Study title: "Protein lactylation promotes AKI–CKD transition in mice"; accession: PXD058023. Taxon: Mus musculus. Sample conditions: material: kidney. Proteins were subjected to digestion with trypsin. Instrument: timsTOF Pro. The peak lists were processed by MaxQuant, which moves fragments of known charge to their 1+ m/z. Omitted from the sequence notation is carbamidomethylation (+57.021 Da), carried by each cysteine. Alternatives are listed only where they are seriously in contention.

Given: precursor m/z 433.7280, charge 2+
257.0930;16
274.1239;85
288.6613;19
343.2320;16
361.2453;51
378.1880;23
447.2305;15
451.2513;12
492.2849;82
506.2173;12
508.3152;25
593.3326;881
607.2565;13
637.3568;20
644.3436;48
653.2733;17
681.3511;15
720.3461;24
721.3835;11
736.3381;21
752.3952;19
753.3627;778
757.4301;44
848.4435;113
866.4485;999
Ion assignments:
| m/z | ion |
|---|---|
| 361.2453 | y2 +K(hib)K |
| 492.2849 | y3 +M |
| 593.3326 | y4 +T |
| 274.1239 | b3 +MAA |
| 506.2173 | b5 +TM |
| 720.3461 | b6 +K(hib) |
| 288.6613 | y4-NH3++ |
| 866.4485 | parent |
| 447.2305 | int. TMK(hib) |
Proposed peptide: MAATMK(hib)K (0.70)